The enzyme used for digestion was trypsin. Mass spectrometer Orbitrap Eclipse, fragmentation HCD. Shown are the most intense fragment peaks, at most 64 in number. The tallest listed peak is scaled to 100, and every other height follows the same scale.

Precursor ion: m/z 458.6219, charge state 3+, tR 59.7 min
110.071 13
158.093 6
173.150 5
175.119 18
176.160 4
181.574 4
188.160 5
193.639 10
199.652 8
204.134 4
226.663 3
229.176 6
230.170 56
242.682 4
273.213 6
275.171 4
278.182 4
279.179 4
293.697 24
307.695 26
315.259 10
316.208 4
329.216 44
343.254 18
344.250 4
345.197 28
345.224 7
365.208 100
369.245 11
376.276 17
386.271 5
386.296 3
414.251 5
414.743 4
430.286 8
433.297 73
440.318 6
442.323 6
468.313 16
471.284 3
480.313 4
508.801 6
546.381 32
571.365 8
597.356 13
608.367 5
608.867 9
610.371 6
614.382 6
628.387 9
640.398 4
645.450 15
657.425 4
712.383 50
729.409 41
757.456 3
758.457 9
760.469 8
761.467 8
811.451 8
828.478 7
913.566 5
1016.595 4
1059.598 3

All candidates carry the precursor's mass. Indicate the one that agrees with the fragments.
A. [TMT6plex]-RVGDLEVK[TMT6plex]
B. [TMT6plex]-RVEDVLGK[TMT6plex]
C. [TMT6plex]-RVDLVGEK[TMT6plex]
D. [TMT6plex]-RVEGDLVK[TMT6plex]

Selected: B, [TMT6plex]-RVEDVLGK[TMT6plex]. Counting the matched b and y ions gives 3 for A, 13 for B, 3 for C and 6 for D.

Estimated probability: 99%
Fragment annotation:
| m/z | ion |
|---|---|
| 365.21 | b4++ |
| 433.30 | y2 |
| 230.17 | tag ion |
| 712.38 | b4-NH3 |
| 729.41 | b4 |
| 546.38 | y3 |
| 307.70 | b3++ |
| 376.28 | y1 |
| 468.31 | b2-NH3 |
| 645.45 | y4 |
| 597.36 | b3-NH3 |
| 193.64 | b1++ |
| 811.45 | b5-NH3 |
| 828.48 | b5 |
| 614.38 | b3 |
| 386.27 | b1 |
| 414.74 | b5++ |
| 471.28 | b6++ |